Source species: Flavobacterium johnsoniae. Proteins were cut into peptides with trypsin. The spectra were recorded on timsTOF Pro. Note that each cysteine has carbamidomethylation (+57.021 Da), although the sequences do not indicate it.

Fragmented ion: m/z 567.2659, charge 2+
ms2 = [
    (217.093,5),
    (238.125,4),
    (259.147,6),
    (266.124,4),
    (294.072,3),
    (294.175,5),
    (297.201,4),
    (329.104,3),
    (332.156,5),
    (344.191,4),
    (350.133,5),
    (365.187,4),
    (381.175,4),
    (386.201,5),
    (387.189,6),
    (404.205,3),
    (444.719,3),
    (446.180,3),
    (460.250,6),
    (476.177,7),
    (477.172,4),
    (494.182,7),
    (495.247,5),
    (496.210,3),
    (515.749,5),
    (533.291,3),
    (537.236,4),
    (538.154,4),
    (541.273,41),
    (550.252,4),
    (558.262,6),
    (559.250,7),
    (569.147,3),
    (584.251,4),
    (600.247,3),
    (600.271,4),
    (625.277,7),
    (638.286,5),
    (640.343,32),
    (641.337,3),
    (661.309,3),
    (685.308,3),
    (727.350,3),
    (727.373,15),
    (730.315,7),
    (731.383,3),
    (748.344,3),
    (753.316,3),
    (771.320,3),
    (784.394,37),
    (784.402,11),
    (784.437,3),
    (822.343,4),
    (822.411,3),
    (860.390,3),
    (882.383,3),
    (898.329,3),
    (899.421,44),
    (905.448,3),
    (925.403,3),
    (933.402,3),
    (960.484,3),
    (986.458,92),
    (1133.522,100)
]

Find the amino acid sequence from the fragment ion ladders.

Neutral mass 1132.517 Da (precursor m/z 567.2659, 2+).

For the y series, read from the C-terminus and start from water plus a proton (19.018):
y 541.273: +522.255 = a gap that this step does not resolve
y 640.343: +99.070 = V
y 727.373: +87.030 = S
y 784.394: +57.021 = G
y 899.421: +115.027 = D
y 986.458: +87.037 = S
Subtracting the last y ion from MH+: 147.07 = F

Here is the b series, read from the N-terminus and starting from a proton (1.007):
b 350.133: +349.126 = a gap consistent with W + Y
b 730.315: +380.182 = a gap that this step does not resolve
The last b ion falls 385.20 short of MH+ minus water, which corresponds to a gap that this step does not resolve

Between the cleavages of b 730.315 and y 541.273, by the precursor mass: 137.06 = H

So far the sequence reads FSDGSVH{385.20}, with masses in place of the unread parts.

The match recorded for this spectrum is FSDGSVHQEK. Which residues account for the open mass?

385.20: QEK, 385.196 by calculation
The whole peptide comes to 1132.515 Da, against 1132.517 measured.

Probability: 0.99
Fragment matches: 266.12 is internal HQ | 350.13 is b3 | 386.20 is y3-H2O | 387.19 is y3-NH3 | 476.18 is b5-H2O | 541.27 is y4 | 558.26 is precursor-H2O 2+ | 640.34 is y5 | 727.37 is y6 | 730.32 is b7 | 784.39 is y7 | 899.42 is y8 | 986.46 is y9 | 1133.52 is precursor